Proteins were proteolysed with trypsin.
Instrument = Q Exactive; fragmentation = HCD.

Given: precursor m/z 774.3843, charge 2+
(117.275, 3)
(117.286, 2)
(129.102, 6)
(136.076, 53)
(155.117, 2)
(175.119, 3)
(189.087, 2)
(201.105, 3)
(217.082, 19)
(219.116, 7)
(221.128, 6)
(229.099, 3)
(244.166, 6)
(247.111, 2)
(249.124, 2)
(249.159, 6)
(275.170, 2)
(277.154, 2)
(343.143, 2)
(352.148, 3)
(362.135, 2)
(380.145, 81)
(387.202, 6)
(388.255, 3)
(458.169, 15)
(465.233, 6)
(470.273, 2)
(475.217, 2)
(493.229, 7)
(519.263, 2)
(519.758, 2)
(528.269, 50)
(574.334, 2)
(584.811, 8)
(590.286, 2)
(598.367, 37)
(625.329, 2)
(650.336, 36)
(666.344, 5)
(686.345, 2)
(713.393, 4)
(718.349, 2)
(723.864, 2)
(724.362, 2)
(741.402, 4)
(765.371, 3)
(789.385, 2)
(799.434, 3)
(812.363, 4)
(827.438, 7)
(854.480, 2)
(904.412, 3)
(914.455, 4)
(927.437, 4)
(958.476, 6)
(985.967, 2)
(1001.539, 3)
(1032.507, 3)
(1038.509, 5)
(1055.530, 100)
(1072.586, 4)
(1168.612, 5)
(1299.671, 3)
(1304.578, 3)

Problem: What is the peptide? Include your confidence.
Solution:
1. TDYLPMNDPTRPK 0.90

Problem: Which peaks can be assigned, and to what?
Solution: y1-H2O+ = 129.102 | immonium Y = 136.076 | a2+ = 189.087 | internal PM-CO = 201.105 | b2+ = 217.082 | internal PM = 229.099 | y2+ = 244.166 | internal YL-CO = 249.159 | internal YL = 277.154 | internal PMN = 343.143 | a3+ = 352.148 | b3-H2O+ = 362.135 | b3+ = 380.145 | internal PMND = 458.169 | a4+ = 465.233 | b4-H2O+ = 475.217 | b4+ = 493.229 | y9-H2O++ = 519.263 | y9-NH3++ = 519.758 | y9++ = 528.269 | y10++ = 584.811 | b5+ = 590.286 | y5+ = 598.367 | y11++ = 666.344 | y6+ = 713.393 | precursor-H2O++ = 765.371 | y7+ = 827.438 | y8+ = 958.476 | y9-NH3+ = 1038.509 | y9+ = 1055.530 | y10+ = 1168.612
Probable co-eluting peptide: TFPGLKDENIGNSR (2+), giving y1+ = 175.119 | b2+ = 249.124 | y7+ = 789.385 | y8+ = 904.412 | y9+ = 1032.507 | y12+ = 1299.671